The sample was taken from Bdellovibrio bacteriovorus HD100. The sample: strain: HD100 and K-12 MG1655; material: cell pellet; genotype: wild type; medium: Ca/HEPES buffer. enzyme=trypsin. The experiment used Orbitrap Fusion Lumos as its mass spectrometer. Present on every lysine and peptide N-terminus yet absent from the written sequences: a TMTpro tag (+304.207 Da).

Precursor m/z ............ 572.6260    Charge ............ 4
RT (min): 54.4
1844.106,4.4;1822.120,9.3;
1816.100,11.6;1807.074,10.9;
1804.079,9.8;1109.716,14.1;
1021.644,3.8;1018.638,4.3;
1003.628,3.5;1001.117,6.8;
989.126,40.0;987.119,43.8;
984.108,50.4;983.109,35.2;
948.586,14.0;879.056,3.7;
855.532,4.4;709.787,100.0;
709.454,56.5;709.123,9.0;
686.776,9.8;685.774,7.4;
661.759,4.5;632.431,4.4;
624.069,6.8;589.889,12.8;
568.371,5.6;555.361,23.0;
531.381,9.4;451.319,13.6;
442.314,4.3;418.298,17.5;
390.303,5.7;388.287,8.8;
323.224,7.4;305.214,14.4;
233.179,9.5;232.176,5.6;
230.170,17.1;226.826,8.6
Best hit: LLTNKPEKK - confident, 99%
PTMs: only the fixed ones | Precursor error: -1.4 ppm | Intensity explained: 21% | Backbone bonds with an ion: 6 of 8 | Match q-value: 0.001 | Precursor neutral mass: 2286.475 Da
Peak identities:
451.319 y1
442.314 y2²⁺
1109.716 y4
555.361 y4²⁺
879.056 y7²⁺
624.069 y8³⁺
418.298 b1
531.381 b2
632.431 b3
589.889 b5²⁺
390.303 a1
568.371 parent-NH3⁴⁺
305.214 tag ion